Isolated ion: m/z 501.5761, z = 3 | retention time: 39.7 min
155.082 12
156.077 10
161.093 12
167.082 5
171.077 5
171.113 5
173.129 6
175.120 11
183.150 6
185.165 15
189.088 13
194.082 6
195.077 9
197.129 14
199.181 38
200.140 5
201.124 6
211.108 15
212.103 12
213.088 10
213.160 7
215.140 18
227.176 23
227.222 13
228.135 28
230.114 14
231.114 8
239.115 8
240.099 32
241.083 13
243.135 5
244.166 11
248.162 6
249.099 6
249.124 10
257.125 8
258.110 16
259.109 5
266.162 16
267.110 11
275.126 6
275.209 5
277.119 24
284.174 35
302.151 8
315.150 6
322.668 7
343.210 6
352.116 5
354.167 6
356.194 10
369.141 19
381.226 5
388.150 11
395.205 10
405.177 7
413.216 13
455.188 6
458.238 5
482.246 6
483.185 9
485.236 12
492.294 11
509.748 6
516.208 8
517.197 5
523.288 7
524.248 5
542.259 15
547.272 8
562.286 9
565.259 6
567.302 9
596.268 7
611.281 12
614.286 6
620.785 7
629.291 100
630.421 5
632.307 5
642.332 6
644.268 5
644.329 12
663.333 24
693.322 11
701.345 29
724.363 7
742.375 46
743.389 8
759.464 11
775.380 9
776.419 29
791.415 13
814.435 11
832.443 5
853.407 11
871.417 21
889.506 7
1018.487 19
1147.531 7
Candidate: VQQEFELSEEHK (prob. 99%)
Modifications: none
Precursor error: +1.1 ppm
Intensity explained: 36%
Bond coverage: 9 of 11
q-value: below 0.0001
Source protein: Small ribosomal subunit protein mS39 (ptcd3, Q32LU7)
Precursor neutral mass: 1501.706 Da
Peak labels: 200.140: a2; 211.108: b2-NH3; 228.135: b2; 266.162: y2-H2O; 284.174: y2; 315.150: y5^2; 356.194: b3; 395.205: y3-H2O; 405.177: int(QEF); 413.216: y3; 483.185: int(SEEH); 485.236: b4; 509.748: y8^2; 524.248: y4-H2O; 542.259: y4; 565.259: y9-H2O^2; 611.281: y5-H2O; 629.291: y5; 632.307: b5; 693.322: y11-H2O^2; 724.363: y6-H2O; 742.375: y6; 853.407: y7-H2O; 871.417: y7; 1018.487: y8; 1147.531: y9

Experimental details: Source organism: Danio rerio. Proteolysis: trypsin. The method of fragmentation was HCD.